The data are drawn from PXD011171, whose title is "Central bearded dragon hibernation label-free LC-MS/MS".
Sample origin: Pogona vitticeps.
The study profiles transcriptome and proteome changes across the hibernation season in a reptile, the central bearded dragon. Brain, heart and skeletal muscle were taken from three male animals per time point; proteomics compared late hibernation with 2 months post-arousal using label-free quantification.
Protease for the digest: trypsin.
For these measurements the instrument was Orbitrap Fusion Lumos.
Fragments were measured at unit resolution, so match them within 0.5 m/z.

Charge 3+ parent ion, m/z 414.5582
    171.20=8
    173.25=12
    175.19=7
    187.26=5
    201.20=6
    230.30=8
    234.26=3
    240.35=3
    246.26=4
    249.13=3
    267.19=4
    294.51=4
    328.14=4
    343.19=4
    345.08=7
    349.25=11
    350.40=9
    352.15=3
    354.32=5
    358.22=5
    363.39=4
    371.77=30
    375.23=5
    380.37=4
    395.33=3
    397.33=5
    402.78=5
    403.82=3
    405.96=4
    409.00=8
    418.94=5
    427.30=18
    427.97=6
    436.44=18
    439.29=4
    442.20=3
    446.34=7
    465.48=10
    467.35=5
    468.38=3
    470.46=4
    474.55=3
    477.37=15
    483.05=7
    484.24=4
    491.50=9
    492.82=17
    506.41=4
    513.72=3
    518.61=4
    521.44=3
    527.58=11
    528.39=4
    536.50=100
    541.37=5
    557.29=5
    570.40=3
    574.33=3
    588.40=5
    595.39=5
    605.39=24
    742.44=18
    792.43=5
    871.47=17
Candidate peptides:
1. GLSLEHQKSSR (99%)
Monoisotopic mass: 1240.6524 Da
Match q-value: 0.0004
Source protein: Protein MTSS 2 isoform X1 (MTSS2, A0ABM5ETM4)
Taxon: Pogona vitticeps
Peaks accounted for: 175.19 (y1), 349.25 (y3), 477.37 (y4), 605.39 (y5), 742.44 (y6), 371.77 (y6^2), 871.47 (y7), 436.44 (y7^2), 492.82 (y8^2), 536.50 (y9^2), 171.20 (b2), 427.30 (y7-18^2), 527.58 (y9-18^2), 409.00 (prec-18^3)